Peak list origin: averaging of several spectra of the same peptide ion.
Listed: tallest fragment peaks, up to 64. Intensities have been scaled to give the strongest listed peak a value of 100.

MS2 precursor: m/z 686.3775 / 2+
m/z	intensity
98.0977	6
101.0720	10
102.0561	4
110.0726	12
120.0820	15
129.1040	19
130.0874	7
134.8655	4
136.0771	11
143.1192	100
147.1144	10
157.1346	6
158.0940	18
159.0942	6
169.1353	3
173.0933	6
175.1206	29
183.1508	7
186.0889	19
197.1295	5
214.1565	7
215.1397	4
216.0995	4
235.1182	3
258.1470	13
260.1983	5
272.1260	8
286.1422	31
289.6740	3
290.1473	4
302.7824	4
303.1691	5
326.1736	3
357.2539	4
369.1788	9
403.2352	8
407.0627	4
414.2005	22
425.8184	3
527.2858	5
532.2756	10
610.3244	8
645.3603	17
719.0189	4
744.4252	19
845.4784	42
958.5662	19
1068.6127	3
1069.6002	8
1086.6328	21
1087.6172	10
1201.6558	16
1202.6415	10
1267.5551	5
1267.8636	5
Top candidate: [Carbamidomethyl]-LDQLTVIELDR, probability 0.98
Modified residues: carbamidomethylation on the N-terminus
Share of listed intensity explained: 67%
Bond coverage: 10 of 10
Protein: Ribosomal RNA small subunit methyltransferase A (rsmA, P06992)
Position in protein: 59-69
Organism: Escherichia coli
Order taken from the database: none
Peaks accounted for: imm(Q) at 101.0720 | imm(E) at 102.0561 | a1 at 143.1192 | y1-NH3 at 158.0940 | y1-NH3 13C at 159.0942 | y1 at 175.1206 | internal LT-H2O at 197.1295 | internal LT at 215.1397 | a2 at 258.1470 | b2 at 286.1422 | y2 at 290.1473 | y3 at 403.2352 | b3 at 414.2005 | b4 at 527.2858 | y4 at 532.2756 | b5-H2O at 610.3244 | y5 at 645.3603 | y6 at 744.4252 | y7 at 845.4784 | y8 at 958.5662 | y9-H2O at 1068.6127 | y9-NH3 at 1069.6002 | y9 at 1086.6328 | y10 at 1201.6558 | y10 13C at 1202.6415

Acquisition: The material is from Escherichia coli. These are HCD spectra.